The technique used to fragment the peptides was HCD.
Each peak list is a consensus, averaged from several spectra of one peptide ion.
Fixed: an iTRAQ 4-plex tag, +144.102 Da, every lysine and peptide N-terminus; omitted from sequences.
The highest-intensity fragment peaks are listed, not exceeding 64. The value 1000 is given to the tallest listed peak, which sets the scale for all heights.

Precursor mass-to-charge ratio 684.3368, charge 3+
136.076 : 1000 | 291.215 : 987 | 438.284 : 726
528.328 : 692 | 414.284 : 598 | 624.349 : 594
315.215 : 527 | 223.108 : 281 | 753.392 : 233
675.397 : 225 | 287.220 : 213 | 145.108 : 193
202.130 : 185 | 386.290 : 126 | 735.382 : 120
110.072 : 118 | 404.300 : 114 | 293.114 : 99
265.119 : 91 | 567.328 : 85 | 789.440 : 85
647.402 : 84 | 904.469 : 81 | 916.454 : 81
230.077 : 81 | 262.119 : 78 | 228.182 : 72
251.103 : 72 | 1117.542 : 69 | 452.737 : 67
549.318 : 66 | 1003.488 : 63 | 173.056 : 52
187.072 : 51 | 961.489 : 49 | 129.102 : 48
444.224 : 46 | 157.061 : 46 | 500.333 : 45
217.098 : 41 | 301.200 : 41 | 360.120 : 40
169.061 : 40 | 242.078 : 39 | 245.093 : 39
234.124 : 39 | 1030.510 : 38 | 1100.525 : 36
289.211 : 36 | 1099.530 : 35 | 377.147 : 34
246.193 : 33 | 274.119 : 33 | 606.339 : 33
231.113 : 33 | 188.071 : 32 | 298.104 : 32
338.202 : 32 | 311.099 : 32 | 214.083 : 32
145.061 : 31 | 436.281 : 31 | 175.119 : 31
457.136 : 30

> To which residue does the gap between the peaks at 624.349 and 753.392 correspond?
The peaks are 129.043 apart, matching glutamate (E) with residue mass 129.043.

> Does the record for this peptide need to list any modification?
None.

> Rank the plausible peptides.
{"GIVNFNDGSSYEGEFK": 0.99}

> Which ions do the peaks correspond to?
{"136.08": "Imm-Y", "145.06": "internal GS", "145.11": "cleaved tag", "169.06": "internal EG-H2O", "173.06": "internal DG", "187.07": "internal EG", "202.13": "b1", "223.11": "internal SY-CO", "230.08": "internal ND", "234.12": "internal NF-CO", "251.10": "internal SY", "262.12": "internal NF", "265.12": "internal YE-CO", "287.22": "a2", "291.22": "y1", "293.11": "internal YE", "315.22": "b2", "377.15": "internal FND", "386.29": "a3", "414.28": "b3", "438.28": "y2", "500.33": "a4", "528.33": "b4", "549.32": "y3-H2O", "567.33": "y3", "606.34": "y4-H2O", "624.35": "y4", "647.40": "a5", "675.40": "b5", "735.38": "y5-H2O", "753.39": "y5", "789.44": "b6", "904.47": "b7", "916.45": "y6", "961.49": "b8", "1003.49": "y7", "1030.51": "b9-H2O", "1117.54": "b10-H2O"}

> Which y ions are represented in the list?
y1, y2, y3, y4, y5, y6 and y7.

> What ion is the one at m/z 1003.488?
The m/z 1003.488 peak is y7, meaning the last 7 residues (SYEGEFK), charge 1+.